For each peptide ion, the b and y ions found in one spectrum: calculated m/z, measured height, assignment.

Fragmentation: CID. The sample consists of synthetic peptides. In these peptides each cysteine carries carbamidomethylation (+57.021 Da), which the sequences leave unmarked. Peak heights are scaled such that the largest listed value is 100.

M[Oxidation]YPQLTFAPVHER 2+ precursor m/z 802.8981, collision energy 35
304.162	2	y2
311.106	2	b2
441.220	4	y3
536.217	3	b4
540.289	1	y4
599.322	2	y10(2+)
637.342	35	y5
647.849	100	y11(2+)
649.301	10	b5
708.379	24	y6
729.380	3	y12(2+)
750.349	7	b6
855.447	22	y7
897.417	5	b7
956.495	30	y8
968.455	9	b8
1069.579	14	y9
1164.576	3	b10
1197.637	2	y10
1294.690	18	y11
1301.635	2	b11
1430.677	2	b12
1457.754	1	y12

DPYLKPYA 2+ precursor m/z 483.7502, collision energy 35
213.087	25	b2
239.637	6	y4(2+)
253.118	6	y2
296.179	2	y5(2+)
350.171	47	y3
357.695	10	b6(2+)
376.150	90	b3
377.710	91	y6(2+)
426.237	79	y7(2+)
439.226	31	b7(2+)
478.266	48	y4
489.234	23	b4
591.350	100	y5
617.329	9	b5
714.382	3	b6
754.413	86	y6
851.466	1	y7
877.445	21	b7

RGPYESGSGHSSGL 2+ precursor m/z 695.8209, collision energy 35
214.130	1	b2
351.164	2	y8(2+)
363.187	4	y4
446.201	3	b9(2+)
474.246	8	b4
514.731	69	b10(2+)
540.733	6	y11(2+)
557.268	13	y6
558.247	100	b11(2+)
589.260	2	y12(2+)
601.763	27	b12(2+)
603.289	51	b5
617.770	2	y13(2+)
630.274	67	b13(2+)
644.300	2	y7
747.342	5	b7
788.353	12	y9
834.374	18	b8
891.396	40	b9
917.396	3	y10
1028.454	37	b10
1115.486	2	b11
1234.533	3	y13

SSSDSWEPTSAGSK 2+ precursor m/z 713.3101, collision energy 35
291.166	5	y3
362.203	3	y4
377.130	4	b4
449.235	6	y5
464.162	7	b5
550.283	2	y6
626.278	10	y12(2+)
647.336	100	y7
650.242	12	b6
669.794	1	y13(2+)
776.378	57	y8
779.284	27	b7
962.458	28	y9
977.385	2	b9
1049.490	12	y10
1064.417	2	b10
1135.454	4	b11
1164.517	4	y11
1192.475	1	b12
1251.549	3	y12
1279.507	2	b13

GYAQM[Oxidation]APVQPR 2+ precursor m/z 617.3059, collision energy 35
175.119	1	y1
221.092	5	b2
272.172	73	y2
292.129	8	b3
298.679	1	y5(2+)
400.230	26	y3
420.188	4	b4
471.745	16	y8(2+)
499.299	6	y4
507.263	38	y9(2+)
567.223	22	b5
588.795	4	y10(2+)
596.352	88	y5
638.260	39	b6
667.389	38	y6
735.313	2	b7
814.424	29	y7
834.381	22	b8
942.483	6	y8
962.440	100	b9
1013.520	4	y9
1059.493	2	b10